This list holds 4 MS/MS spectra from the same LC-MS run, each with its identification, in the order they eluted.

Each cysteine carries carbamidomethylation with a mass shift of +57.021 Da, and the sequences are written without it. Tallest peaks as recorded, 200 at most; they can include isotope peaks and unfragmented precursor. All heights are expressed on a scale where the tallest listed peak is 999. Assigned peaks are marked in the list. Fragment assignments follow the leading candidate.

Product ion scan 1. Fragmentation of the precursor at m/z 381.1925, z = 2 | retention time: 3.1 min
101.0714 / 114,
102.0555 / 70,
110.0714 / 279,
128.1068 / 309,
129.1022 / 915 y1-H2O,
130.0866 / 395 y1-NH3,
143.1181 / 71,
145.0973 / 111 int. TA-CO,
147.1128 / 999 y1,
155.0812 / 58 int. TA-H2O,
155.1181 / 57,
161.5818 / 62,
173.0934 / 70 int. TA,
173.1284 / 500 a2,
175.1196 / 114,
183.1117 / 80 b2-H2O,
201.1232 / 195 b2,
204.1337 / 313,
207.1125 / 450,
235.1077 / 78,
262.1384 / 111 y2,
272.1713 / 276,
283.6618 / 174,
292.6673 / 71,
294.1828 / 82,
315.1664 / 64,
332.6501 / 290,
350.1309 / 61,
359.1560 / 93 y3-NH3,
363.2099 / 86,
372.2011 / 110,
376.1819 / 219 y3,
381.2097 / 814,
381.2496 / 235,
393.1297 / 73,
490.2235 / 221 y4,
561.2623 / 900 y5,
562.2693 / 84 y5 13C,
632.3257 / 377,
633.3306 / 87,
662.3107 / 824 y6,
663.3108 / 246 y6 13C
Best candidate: VTANNDK 0.99
Precursor mass error: -1.4 ppm
Cleavages seen: 6 of 6

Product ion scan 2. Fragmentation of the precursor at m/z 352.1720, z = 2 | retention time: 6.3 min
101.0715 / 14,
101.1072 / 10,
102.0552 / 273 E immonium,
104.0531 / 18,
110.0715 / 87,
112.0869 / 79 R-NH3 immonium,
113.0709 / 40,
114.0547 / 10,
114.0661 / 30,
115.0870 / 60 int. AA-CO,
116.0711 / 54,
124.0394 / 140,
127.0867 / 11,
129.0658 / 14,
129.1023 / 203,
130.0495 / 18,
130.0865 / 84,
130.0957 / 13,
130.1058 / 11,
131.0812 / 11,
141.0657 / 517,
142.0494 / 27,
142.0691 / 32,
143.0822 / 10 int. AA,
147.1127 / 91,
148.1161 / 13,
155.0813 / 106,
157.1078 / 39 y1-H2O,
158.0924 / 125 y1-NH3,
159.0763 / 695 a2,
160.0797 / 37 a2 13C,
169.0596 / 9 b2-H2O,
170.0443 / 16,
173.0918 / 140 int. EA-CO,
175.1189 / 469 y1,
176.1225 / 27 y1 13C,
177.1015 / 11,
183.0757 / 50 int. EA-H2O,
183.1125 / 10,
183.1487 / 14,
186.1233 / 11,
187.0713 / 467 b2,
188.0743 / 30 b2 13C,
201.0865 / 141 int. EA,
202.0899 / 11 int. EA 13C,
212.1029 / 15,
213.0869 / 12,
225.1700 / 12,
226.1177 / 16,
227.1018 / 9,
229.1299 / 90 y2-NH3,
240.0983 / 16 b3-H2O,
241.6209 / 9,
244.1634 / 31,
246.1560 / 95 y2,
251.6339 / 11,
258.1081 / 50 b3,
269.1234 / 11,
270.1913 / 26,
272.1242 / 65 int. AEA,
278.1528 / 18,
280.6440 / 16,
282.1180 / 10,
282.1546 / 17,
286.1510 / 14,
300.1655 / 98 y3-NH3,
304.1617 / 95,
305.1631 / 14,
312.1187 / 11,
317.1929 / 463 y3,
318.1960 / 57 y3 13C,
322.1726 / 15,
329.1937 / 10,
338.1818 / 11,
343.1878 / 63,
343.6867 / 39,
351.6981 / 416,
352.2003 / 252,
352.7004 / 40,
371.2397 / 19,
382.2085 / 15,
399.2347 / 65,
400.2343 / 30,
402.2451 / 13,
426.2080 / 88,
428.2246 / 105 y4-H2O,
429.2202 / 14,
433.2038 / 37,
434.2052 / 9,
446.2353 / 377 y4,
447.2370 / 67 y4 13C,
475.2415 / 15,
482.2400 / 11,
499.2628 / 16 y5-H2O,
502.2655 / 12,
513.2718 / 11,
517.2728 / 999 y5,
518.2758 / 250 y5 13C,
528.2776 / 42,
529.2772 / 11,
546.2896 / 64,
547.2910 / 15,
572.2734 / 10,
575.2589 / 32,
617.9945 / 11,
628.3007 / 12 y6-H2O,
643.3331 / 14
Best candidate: GEAEAAR 0.90
Precursor mass error: -0.3 ppm
Cleavages seen: 5 of 6

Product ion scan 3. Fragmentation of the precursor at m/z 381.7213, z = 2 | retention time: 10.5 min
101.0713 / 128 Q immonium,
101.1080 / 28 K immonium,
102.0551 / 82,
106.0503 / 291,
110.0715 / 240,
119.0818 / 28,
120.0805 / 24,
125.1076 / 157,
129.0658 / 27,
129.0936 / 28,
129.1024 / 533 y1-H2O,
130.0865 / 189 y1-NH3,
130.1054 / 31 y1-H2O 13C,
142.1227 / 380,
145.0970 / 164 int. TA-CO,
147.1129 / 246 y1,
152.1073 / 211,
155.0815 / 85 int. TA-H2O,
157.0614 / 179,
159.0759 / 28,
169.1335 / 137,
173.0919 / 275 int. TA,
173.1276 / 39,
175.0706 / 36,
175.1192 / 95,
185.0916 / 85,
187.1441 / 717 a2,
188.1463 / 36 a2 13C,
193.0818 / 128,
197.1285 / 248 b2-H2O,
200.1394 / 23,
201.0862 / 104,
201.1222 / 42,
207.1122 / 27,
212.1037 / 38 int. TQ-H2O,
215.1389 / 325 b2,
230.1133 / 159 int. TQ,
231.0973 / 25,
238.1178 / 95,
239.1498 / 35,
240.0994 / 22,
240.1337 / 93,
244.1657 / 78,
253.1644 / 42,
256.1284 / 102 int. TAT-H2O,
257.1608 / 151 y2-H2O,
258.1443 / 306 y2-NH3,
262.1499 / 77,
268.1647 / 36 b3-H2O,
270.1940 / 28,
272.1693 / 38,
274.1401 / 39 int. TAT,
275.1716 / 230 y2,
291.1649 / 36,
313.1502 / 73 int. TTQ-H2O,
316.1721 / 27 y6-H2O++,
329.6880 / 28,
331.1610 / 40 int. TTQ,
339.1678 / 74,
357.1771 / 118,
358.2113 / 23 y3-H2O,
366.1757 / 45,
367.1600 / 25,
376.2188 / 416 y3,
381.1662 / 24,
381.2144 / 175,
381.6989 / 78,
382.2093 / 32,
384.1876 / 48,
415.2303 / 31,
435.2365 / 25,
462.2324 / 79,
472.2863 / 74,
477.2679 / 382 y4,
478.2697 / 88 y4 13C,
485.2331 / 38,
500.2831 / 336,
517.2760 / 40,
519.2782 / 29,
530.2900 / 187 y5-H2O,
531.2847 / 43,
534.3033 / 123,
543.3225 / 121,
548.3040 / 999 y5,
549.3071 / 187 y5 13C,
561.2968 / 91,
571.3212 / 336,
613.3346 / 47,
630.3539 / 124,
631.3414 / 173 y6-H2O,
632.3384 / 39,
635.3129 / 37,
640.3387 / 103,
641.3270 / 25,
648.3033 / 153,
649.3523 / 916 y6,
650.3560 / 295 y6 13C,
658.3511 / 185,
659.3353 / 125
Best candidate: LTATTQK 0.99
Precursor mass error: -0.4 ppm
Cleavages seen: 6 of 6

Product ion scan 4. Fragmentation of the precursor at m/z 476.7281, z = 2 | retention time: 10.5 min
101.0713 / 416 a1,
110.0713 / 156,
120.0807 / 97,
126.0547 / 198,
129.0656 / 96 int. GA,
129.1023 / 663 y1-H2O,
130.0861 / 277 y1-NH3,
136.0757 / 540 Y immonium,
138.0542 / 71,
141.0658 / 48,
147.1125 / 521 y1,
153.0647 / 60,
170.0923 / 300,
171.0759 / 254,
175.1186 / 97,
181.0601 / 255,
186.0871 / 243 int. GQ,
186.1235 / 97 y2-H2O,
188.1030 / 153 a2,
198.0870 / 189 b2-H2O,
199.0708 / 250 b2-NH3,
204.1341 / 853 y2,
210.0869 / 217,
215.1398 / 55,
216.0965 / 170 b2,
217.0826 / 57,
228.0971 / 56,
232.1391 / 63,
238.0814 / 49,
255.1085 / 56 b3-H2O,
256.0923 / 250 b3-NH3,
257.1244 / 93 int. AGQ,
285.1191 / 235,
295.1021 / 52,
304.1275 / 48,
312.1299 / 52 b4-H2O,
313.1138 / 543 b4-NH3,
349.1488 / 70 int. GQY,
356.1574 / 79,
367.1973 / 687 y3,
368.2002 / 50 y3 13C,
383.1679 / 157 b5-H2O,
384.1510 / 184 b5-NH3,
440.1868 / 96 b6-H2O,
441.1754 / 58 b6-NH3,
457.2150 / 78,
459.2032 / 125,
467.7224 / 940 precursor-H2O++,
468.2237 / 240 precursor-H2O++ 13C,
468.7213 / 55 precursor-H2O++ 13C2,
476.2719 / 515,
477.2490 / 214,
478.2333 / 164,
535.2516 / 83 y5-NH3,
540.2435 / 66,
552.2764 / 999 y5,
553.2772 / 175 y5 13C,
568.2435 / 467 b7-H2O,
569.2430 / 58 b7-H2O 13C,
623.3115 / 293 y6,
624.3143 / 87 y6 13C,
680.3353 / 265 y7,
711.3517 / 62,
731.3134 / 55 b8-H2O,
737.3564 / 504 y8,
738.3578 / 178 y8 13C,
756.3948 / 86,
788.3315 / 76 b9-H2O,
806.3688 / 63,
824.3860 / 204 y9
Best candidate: QSGGAGQYGK 0.99
Precursor mass error: +0.7 ppm
Cleavages seen: 8 of 9

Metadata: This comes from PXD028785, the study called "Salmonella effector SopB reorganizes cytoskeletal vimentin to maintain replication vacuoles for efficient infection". Origin (species): Homo sapiens. Recorded for this sample: material: cell lysate; extract: anti-vimentin immunoprecipitation. Protease for the digest: trypsin. These are HCD spectra acquired on Q Exactive HF.